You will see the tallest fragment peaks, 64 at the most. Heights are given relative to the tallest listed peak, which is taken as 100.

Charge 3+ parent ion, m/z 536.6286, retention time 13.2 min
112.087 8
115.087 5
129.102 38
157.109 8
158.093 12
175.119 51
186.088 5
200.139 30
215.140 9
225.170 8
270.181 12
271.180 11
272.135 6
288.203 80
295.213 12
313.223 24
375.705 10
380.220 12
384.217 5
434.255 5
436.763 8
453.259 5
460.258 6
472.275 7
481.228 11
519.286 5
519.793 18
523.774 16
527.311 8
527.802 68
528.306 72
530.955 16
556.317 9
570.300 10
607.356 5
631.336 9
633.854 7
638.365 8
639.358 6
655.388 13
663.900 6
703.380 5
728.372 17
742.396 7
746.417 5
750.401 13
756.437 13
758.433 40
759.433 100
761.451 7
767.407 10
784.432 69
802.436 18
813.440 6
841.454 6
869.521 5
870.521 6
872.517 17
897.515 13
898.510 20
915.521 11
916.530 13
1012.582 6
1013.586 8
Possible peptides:
  NARLDSAIPGRQPGR: high, 90%
Chemical formula: C66H114N26O21
Backbone bonds with an ion: 6 of 14
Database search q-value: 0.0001
Residues the ladder does not order: N1-A2, L4-D5, S6-A7, P9-G14
Ion assignments: 175.119 y(1) +R, 384.217 y(7)^2, 519.793 y(10)^2 +SAI, 633.854 y(12)^2 +LD, 186.088 b(2) +NA, 570.300 b(5) +RLD, 728.372 b(7) +SA, 841.454 b(8) +I, 157.109 y(1)-H2O, 750.401 y(7)-NH3, 375.705 y(7)-NH3^2, 631.336 b(12)-H2O^2, 158.093 a(2), 530.955 parent-NH3^3, 112.087 R-NH3 immonium

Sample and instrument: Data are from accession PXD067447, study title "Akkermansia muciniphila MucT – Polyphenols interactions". The sample is from Akkermansia muciniphila ATCC BAA-835. Sample conditions: strain: MucT (ATCC BAA-835); material: cells; medium: basal medium; treatment: vehicle control; time: 21 h. Digestion: trypsin. Instrument: Orbitrap Exploris 480 (fragmentation by HCD).